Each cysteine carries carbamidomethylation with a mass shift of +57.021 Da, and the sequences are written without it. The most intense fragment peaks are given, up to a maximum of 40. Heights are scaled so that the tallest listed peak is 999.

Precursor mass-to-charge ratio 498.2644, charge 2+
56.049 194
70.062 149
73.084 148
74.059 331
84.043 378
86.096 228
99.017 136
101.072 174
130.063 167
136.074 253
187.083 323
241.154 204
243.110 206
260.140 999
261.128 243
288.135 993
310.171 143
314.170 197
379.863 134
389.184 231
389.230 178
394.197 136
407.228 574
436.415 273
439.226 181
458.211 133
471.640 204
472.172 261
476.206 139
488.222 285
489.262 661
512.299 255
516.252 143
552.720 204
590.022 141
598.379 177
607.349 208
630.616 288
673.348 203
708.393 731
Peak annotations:
m/z 260.14: a2
m/z 288.14: b2
m/z 708.39: y6
m/z 489.26: prec-H2O++
m/z 407.23: y3
m/z 74.06: a1
m/z 136.07: imm Y
m/z 389.18: b3
m/z 86.10: imm L/I
m/z 607.35: y5
m/z 439.23: y7-NH3++
m/z 70.06: imm P
m/z 310.17: y2
m/z 476.21: b4
m/z 458.21: b4-H2O
Leading candidate: TWTSLPYK
Conf.: fairly high
Close rivals: nothing close
Mods: none
Chemical formula: C48H70N10O13
Precursor mass error: +1.9 ppm
Intensity explained: 53%
Cleavages seen: 5 of 7
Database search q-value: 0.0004
From protein: dihydroxy-acid dehydratase (L484_017928, W9R9B5)
Position in protein: 575-582

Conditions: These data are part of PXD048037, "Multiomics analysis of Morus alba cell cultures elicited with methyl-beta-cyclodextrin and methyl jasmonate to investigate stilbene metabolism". Sampled organism(s): Morus alba. Experimental condition: material: suspension culture cells; extract: total protein, phenol extraction, tryptic digest; time: 72 h. Protein cleavage by trypsin. Setup: 6550 iFunnel Q-TOF LC/MS, CID.